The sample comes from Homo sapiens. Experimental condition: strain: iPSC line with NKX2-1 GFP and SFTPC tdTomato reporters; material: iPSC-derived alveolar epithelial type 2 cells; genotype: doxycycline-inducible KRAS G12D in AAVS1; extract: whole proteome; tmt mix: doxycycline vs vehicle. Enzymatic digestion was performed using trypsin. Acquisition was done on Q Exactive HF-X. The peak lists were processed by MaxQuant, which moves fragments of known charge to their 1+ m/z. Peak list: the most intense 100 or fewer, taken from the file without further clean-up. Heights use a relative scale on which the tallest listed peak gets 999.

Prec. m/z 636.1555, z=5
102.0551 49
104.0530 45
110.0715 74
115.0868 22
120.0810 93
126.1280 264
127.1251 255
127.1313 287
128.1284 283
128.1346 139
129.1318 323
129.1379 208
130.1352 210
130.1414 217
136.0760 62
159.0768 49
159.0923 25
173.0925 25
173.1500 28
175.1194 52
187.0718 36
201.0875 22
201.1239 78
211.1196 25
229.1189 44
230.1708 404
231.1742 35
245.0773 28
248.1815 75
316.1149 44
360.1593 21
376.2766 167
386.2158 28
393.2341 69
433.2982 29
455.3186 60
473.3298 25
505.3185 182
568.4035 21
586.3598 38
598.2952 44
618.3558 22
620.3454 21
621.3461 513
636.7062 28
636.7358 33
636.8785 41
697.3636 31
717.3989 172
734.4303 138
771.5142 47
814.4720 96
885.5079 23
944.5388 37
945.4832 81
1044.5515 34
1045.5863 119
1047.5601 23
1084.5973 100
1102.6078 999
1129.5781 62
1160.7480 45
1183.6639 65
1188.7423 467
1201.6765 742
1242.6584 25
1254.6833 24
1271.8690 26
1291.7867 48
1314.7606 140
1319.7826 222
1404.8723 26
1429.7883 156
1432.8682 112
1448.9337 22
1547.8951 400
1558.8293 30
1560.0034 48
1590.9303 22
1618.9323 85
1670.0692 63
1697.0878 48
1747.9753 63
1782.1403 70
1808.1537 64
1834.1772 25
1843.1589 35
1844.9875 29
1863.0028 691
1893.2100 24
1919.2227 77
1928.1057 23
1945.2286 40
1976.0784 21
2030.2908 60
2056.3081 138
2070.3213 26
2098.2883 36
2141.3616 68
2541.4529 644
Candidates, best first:
  (tmt)-YLDIPK(tmt)MLDAEDIVGTARPDEK(tmt) (0.99)
PTMs: a TMT 6/10/11-plex tag on the N-terminus, a TMT 6/10/11-plex tag on K6 and a TMT 6/10/11-plex tag on K22
Chemical formula: C133[13C]12H237N30[15N]3O43S
Calculated mass: 3175.7407 Da
Cleavages seen: 18 of 21
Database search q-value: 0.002
From protein: Alpha-actinin-1 (ACTN1, P12814)
Precursor neutral mass: 3175.741 Da
Annotated peaks:
m/z 102.0551: immonium E
m/z 104.0530: immonium M
m/z 126.1280: reporter ion
m/z 127.1251: reporter ion
m/z 127.1313: reporter ion
m/z 128.1284: reporter ion
m/z 128.1346: reporter ion
m/z 129.1318: reporter ion
m/z 129.1379: reporter ion
m/z 130.1352: reporter ion
m/z 130.1414: reporter ion
m/z 136.0760: immonium Y
m/z 159.0768: internal GT
m/z 173.0925: internal TA
m/z 187.0718: internal DA
m/z 201.0875: internal AE
m/z 201.1239: internal LD-CO
m/z 229.1189: internal LD
m/z 230.1708: intact tag
m/z 231.1742: intact tag 13C
m/z 245.0773: internal ED
m/z 316.1149: internal DAE
m/z 360.1593: internal MLD
m/z 376.2766: y1
m/z 386.2158: internal GTAR
m/z 393.2341: b1
m/z 455.3186: internal PK(tmt)
m/z 505.3185: y2
m/z 568.4035: internal IPK(tmt)
m/z 586.3598: b6-NH3++
m/z 620.3454: y3
m/z 621.3461: b3
m/z 717.3989: y4
m/z 734.4303: b4
m/z 814.4720: internal PK(tmt)MLD
m/z 885.5079: internal PK(tmt)MLDA
m/z 944.5388: y6
m/z 1045.5863: y7
m/z 1084.5973: y8-H2O
m/z 1102.6078: y8
m/z 1160.7480: a6
m/z 1183.6639: y9-H2O
m/z 1188.7423: b6
m/z 1201.6765: y9
m/z 1291.7867: a7
m/z 1314.7606: y10
m/z 1319.7826: b7
m/z 1404.8723: a8
m/z 1429.7883: y11
m/z 1432.8682: b8
m/z 1547.8951: b9
m/z 1558.8293: y12
m/z 1590.9303: a10
m/z 1618.9323: b10
m/z 1747.9753: b11
m/z 1844.9875: b12-H2O
m/z 1863.0028: b12
m/z 1976.0784: b13